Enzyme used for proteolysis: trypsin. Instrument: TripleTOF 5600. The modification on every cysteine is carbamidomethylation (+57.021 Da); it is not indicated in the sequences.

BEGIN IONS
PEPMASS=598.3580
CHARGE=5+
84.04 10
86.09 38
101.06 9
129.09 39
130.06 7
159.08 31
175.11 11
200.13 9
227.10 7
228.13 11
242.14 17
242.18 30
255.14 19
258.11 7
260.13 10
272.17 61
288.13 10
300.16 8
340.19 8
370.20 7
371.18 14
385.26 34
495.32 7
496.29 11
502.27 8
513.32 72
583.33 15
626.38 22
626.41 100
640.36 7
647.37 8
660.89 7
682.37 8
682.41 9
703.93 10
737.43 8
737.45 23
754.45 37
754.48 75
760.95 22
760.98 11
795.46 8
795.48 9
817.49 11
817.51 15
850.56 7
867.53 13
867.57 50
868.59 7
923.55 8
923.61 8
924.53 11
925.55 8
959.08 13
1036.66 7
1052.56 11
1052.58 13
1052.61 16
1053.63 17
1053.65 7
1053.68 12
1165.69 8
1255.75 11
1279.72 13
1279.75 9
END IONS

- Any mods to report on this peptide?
  No, nothing to report.

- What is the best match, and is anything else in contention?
  LKPEIKDVIEQLNLVTTWLQLQIPR (secure)

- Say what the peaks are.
  626.41 -> y5 | 513.32 -> y4 | 272.17 -> y2 | 754.45 -> y6 | 385.26 -> y3 | 242.18 -> b2 | 760.95 -> b13(2+) | 255.14 -> y2-17 | 1053.63 -> y8 | 583.33 -> b10(2+) | 1052.58 -> b18-17(2+) | 959.08 -> b17-18(2+) | 867.53 -> y7 | 817.49 -> b14(2+) | 496.29 -> y4-17 | 1255.75 -> y10 | 703.93 -> b12(2+) | 1165.69 -> b10 | 682.37 -> internal PEIKDV | 647.37 -> b11(2+) | 737.43 -> y6-17 | 502.27 -> internal TTWL | 923.55 -> b8 | 340.19 -> internal PEI | 258.11 -> internal EQ | 370.20 -> internal QLQ | 1036.66 -> b9

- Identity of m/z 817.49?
  m/z: 817.49 | Ion: b14(2+) | Description: the first 14 residues (LKPEIKDVIEQLNL), charge 2+

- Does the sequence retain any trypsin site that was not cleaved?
  Yes, 1: after K6.

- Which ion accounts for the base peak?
  m/z 626.41: y5, the last 5 residues (LQIPR), charge 1+.

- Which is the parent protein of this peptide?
  Proteasome activator complex subunit 1 (PSME1, Q06323), residues 117 to 141.